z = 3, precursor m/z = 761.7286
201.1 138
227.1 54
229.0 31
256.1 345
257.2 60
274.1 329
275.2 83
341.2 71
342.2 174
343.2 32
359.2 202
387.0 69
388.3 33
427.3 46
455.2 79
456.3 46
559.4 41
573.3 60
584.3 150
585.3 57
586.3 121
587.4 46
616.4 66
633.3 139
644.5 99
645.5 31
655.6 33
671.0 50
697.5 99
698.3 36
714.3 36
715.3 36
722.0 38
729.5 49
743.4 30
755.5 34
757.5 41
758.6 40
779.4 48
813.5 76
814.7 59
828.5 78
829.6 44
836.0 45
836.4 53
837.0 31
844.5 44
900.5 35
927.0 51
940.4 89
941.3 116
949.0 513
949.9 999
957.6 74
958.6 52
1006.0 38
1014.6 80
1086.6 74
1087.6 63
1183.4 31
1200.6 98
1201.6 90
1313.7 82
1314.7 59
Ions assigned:
mz,ion
275.2,y2 +KK
573.3,y5 +NAL
644.5,y6 +A
757.5,y7 +L
828.5,y8 +A
957.6,y9 +E
1086.6,y10 +E
1200.6,y11 +N
1313.7,y12 +L
722.0,y13^2 +E
836.0,y15^2 +DL
900.5,y16^2 +E
949.0,y17^2 +P
633.3,y17^3
274.1,b3 +GTD
387.0,b4 +I
256.1,b3-H2O
359.2,a4
645.5,y6 M+1
829.6,y8 M+1
958.6,y9 M+1
1087.6,y10 M+1
1201.6,y11 M+1
1314.7,y12 M+1
ID: GTDIPEDLELNEEALANALKK
Est. probability: 99%
Order not fixed by the main ion series: G1-D3, D7-L8, N17-L19

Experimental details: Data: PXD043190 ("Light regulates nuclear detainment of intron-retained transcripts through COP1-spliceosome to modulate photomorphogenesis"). Sampled organism(s): Arabidopsis thaliana. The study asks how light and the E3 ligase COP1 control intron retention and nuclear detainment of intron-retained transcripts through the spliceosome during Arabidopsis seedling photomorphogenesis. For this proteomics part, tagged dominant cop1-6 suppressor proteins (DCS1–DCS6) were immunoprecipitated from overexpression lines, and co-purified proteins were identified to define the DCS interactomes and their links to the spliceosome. Recorded for this sample: genotype: DCS5 overexpression (YFP tag); treatment: immunoprecipitation bait DCS5 (YFP tag). Protein digestion was performed with trypsin. Data were collected with HCD fragmentation on Orbitrap Fusion. Fragment tolerance: 0.5 m/z.